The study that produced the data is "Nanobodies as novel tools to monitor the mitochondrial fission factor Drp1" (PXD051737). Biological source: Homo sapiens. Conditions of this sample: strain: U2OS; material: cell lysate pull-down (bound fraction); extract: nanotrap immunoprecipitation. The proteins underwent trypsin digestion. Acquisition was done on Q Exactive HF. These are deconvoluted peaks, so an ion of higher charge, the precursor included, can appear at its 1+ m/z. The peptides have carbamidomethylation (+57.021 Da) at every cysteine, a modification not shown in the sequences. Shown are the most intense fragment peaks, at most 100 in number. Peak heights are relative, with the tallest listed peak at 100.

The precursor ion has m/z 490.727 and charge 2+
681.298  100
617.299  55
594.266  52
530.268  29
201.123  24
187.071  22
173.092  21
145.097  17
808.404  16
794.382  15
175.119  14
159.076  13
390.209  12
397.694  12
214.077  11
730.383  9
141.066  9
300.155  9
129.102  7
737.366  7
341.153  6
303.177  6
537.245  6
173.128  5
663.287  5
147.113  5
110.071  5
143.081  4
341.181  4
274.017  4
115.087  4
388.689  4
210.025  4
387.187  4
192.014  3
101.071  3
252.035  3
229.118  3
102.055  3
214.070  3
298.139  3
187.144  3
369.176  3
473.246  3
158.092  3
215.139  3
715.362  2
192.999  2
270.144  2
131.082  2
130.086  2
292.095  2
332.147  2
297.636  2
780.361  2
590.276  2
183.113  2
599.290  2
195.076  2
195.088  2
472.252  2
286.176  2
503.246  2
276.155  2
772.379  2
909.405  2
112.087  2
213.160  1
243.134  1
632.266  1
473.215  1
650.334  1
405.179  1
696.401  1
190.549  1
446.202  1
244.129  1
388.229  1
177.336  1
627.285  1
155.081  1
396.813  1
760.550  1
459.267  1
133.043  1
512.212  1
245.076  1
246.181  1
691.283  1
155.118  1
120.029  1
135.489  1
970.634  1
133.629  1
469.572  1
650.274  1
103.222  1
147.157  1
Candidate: ADLSGM[Oxidation]SGAR
Estimated confidence: confident, 99%
Runners-up: n/a
Modified residues: oxidation on M6; Intensity explained: 67%; Bond coverage: 8 of 9; Neutral mass: 979.439 Da
Assigned peaks: {"y1 +R": 175.12, "y3 +GA": 303.18, "y4 +S": 390.21, "y5 +M[Oxidation]": 537.25, "y6 +G": 594.27, "y6^2": 297.64, "y7 +S": 681.30, "y7^2": 341.15, "y8 +L": 794.38, "y8^2": 397.69, "y9 +D": 909.41, "b2 +AD": 187.07, "b3 +L": 300.16, "b4 +S": 387.19, "y1-NH3": 158.09, "y5-CH4SO": 473.25, "y6-CH4SO": 530.27, "y7-CH4SO": 617.30, "y7-H2O": 663.29, "y7-H2O^2": 332.15, "y8-CH4SO": 730.38, "y8-H2O^2": 388.69, "y9-H2O^2": 446.20, "b4-H2O": 369.18, "a2": 159.08, "LS-CO internal": 173.13, "LS-H2O internal": 183.11, "LS internal": 201.12, "DL internal": 229.12, "SGM[Oxidation] internal": 292.10, "LSGM[Oxidation] internal": 405.18, "imm R-NH3": 112.09}